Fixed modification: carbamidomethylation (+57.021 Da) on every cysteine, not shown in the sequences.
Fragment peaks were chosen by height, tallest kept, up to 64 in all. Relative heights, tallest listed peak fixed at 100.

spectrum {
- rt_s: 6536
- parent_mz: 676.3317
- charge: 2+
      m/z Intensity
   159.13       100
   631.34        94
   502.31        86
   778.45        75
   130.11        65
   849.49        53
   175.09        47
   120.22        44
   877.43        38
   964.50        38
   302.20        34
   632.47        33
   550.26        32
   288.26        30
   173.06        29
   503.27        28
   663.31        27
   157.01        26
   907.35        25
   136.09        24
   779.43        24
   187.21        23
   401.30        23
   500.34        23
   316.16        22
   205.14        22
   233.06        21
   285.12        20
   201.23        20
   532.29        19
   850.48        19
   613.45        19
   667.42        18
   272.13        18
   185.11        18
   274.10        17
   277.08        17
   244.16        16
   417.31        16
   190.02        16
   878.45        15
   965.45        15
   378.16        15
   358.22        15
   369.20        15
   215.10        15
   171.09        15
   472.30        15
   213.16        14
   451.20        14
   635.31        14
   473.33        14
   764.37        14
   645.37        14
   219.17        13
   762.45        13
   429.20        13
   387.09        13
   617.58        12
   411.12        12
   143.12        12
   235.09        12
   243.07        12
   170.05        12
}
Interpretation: TMFAVLEDIAANG (fairly confident)
Modifications: none
Share of listed intensity explained: 20%
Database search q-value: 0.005
Order taken from the database: T1-M2, F3-A4, E7-D8, I9-A11, N12-G13
Peaks accounted for:
| m/z | ion |
|---|---|
| 120.22 | imm F |
| 550.26 | b5 |
| 173.06 | y2-NH3 |
| 663.31 | b6 |
| 907.35 | b8 |
| 205.14 | a2 |
| 233.06 | b2 |
| 532.29 | b5-H2O |
| 667.42 | parent-H2O++ |
| 244.16 | y3-NH3 |
| 190.02 | y2 |
| 215.10 | b2-H2O |
| 451.20 | b4 |
| 645.37 | b6-H2O |
| 243.07 | y3-H2O |

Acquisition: Origin (species): Mycolicibacterium smegmatis. Whole-cell proteomics of Mycobacterium smegmatis wild type and a nagA deletion mutant grown in 7H9 medium to mid-exponential phase. The study asks how loss of the GlcNAc-6-P deacetylase NagA changes cell wall related protein abundance. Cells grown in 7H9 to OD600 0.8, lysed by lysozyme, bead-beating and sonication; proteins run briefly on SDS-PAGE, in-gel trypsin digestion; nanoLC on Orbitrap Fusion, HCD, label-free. Conditions of this sample: material: whole cells; medium: Middlebrook 7H9; time: mid-exponential phase (OD600 0.8); genotype: nagA deletion mutant. Cleavage enzyme: trypsin. Instrument | Orbitrap Fusion. Low-resolution MS/MS; allow 0.5 m/z on fragment masses.